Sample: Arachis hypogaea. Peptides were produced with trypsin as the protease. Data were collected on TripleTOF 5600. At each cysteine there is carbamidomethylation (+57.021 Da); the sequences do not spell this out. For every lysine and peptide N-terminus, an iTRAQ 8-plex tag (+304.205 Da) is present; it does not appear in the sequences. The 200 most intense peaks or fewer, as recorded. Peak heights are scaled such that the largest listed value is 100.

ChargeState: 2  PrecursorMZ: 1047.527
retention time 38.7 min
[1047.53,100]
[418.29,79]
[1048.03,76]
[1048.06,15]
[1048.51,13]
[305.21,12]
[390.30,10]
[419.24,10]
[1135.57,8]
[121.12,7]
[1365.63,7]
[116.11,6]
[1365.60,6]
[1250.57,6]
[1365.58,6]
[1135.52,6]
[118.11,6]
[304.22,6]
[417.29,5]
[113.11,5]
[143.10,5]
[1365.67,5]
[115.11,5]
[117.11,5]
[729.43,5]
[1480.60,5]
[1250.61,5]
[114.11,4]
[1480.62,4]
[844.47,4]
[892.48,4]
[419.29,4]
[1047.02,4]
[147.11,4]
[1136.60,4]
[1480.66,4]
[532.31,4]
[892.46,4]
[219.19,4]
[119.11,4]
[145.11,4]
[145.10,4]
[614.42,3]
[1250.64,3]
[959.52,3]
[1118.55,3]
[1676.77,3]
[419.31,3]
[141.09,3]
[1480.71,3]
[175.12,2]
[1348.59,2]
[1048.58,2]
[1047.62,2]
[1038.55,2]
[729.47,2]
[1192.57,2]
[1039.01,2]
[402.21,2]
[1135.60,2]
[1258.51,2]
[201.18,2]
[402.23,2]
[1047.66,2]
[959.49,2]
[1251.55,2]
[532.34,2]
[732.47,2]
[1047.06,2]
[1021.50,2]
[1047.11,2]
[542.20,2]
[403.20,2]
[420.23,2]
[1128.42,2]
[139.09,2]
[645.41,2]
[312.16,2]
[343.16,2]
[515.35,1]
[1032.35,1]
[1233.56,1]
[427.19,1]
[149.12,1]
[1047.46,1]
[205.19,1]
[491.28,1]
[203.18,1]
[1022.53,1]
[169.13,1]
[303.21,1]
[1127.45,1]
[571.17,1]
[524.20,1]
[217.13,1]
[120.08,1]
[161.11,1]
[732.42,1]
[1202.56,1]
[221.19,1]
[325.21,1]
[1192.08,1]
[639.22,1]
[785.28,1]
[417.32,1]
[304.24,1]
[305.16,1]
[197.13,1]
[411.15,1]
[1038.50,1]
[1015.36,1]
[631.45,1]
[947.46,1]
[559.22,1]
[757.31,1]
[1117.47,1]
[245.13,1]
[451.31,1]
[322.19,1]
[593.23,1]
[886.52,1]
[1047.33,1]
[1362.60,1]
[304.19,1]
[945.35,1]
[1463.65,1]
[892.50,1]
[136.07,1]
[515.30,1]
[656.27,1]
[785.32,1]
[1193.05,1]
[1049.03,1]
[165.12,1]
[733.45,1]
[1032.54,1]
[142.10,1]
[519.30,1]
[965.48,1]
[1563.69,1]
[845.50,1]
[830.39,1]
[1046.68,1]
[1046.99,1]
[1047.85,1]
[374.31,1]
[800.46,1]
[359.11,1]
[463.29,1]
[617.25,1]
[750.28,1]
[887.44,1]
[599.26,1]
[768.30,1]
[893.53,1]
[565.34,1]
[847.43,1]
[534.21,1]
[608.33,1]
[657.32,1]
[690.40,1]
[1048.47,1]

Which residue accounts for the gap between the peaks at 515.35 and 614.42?
Subtraction gives 99.07, which matches the residue mass of valine (V) (99.07).

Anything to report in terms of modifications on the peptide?
No, there is none to report.

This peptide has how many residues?
A total of 15 residues.

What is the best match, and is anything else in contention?
LPVDDDNECSLLPFR - 0.99

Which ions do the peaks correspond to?
* 1047.53 = prec++
* 418.29 = b1
* 305.21 = intact tag
* 390.30 = a1
* 419.24 = y3
* 1135.57 = y9
* 121.12 = reporter
* 116.11 = reporter
* 1365.60 = y11
* 1250.57 = y10
* 118.11 = reporter
* 113.11 = reporter
* 115.11 = reporter
* 117.11 = reporter
* 114.11 = reporter
* 1480.62 = y12
* 844.47 = b5
* 892.48 = y7
* 419.29 = b1 M+1
* 119.11 = reporter
* 614.42 = b3
* 1118.55 = y9-NH3
* 1676.77 = y14
* 175.12 = y1
* 1348.59 = y11-NH3
* 1039.01 = prec-NH3++
* 402.21 = y3-NH3
* 959.49 = b6
* 1021.50 = y8
* 645.41 = y5
* 515.35 = b2
* 1233.56 = y10-NH3
* 169.13 = internal PV-CO
* 217.13 = internal PF-CO
* 305.16 = y2-NH3
* 197.13 = internal PV
* 245.13 = internal PF
* 322.19 = y2
* 1362.60 = b9
* 515.30 = y4-NH3

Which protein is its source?
allantoinase (Ahy_B10g101038, A0A444WYF6), residues 38 to 52.

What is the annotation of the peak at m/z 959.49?
What appears at m/z 959.49 is b6, namely the first 6 residues (LPVDDD), charge 1+.

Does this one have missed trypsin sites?
No.

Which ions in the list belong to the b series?
b1, b2, b3, b5, b6 and b9.